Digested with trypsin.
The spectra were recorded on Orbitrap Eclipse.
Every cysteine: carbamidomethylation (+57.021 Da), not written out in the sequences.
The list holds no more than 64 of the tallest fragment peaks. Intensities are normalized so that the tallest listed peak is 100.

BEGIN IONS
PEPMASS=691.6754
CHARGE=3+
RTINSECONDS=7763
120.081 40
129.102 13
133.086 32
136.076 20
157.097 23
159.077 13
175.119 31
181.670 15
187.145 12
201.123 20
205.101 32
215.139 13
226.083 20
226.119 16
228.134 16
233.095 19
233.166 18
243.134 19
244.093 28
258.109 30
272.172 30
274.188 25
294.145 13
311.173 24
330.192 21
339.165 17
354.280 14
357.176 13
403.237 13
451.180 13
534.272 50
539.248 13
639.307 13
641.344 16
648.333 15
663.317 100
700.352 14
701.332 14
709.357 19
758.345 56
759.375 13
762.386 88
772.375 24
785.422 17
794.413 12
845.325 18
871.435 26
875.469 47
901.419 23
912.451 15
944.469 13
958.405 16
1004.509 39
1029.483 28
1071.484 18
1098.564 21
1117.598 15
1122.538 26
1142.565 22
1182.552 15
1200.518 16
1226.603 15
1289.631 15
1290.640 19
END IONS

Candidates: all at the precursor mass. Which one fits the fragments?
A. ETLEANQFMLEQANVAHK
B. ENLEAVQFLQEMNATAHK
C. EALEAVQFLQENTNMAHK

B fits best.

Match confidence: 0.99
Annotation: {"120.08": "immonium F", "1029.48": "y9", "244.09": "b2", "772.38": "y7", "901.42": "y8", "1142.57": "y10", "226.08": "b2-H2O", "709.36": "y12^2", "1290.64": "y11 iso1", "339.17": "b3-H2O", "641.34": "y6", "1289.63": "y11", "700.35": "y12-H2O^2", "539.25": "b5-H2O", "639.31": "b6-NH3", "357.18": "b3", "129.10": "y1-H2O", "794.41": "y14^2"}
Probably co-isolated: ADAVDDEELLELVEMEVR [z=3] - y1 175.12, b3 258.11, y2 274.19, y4 534.27, y5 663.32, y6 762.39, y7 875.47, b9 958.41, y8 1004.51, b10 1071.48, y9 1117.60